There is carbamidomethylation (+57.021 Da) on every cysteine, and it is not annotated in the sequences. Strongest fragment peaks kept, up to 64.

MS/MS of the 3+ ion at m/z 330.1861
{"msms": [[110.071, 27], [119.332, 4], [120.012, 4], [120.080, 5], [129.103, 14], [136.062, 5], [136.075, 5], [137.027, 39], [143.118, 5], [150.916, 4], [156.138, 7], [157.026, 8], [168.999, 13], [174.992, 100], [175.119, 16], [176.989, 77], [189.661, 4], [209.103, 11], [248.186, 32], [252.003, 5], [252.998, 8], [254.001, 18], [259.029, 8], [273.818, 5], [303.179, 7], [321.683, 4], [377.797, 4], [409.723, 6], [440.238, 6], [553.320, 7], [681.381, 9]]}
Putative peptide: VAHQLHQR (99%)
Mods: none | Calculated mass: 987.5362 Da | Mass error: +0.2 ppm | Share of listed intensity explained: 18% | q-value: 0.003
Ions assigned: {"immonium H": 110.071, "a2": 143.118, "y1": 175.119, "y2": 303.179, "y6++": 409.723, "y3": 440.238, "y4": 553.320, "y5": 681.381}

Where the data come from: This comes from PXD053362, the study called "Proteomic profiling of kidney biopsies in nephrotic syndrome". Sample source (organism): Homo sapiens. Recorded for this sample: material: laser-microdissected kidney biopsy tissue (FFPE); clinical group: idiopathic nephrotic syndrome. Digestion: trypsin. The mass spectrometer used was Orbitrap Exploris 480, with HCD as the fragmentation method.